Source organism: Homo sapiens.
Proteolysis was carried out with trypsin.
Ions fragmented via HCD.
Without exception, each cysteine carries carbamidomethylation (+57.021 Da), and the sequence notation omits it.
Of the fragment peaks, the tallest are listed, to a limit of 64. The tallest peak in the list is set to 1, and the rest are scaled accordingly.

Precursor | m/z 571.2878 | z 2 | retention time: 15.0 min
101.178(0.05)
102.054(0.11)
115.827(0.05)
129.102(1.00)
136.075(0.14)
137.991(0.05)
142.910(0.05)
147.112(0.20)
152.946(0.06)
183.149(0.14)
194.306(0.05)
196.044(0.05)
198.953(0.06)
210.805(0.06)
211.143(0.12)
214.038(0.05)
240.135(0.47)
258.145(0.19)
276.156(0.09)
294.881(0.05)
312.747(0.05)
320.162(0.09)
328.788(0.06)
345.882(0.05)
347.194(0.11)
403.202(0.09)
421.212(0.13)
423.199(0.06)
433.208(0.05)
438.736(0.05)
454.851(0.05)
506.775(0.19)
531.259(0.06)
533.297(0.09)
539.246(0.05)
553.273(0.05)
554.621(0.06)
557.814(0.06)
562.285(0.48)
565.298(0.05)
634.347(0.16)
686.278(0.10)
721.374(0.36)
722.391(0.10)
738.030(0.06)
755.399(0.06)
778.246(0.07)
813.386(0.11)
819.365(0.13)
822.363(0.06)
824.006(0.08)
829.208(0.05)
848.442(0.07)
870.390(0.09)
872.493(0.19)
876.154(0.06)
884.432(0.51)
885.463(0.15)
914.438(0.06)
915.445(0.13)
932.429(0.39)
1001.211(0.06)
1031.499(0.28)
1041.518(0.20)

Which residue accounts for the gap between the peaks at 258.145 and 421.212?
Observed 163.067, residue mass 163.063, matched to tyrosine (Y).

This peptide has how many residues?
The peptide is 10 residues long.

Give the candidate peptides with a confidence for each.
EKYSTSVAEK
Assignment confidence: firm

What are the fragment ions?
  147.112 y1
  276.156 y2
  347.194 y3
  533.297 y5
  634.347 y6
  721.374 y7
  884.432 y8
  506.775 y9 2+
  258.145 b2
  421.212 b3
  129.102 y1-H2O
  240.135 b2-H2O
  403.202 b3-H2O
  102.054 a1
  562.285 p-H2O 2+
  136.075 immonium Y

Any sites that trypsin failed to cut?
Count: 1. Location: after K2.

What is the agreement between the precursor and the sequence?
Theory gives m/z 571.2904; the error is then -4.6 ppm.

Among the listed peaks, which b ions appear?
b2 and b3.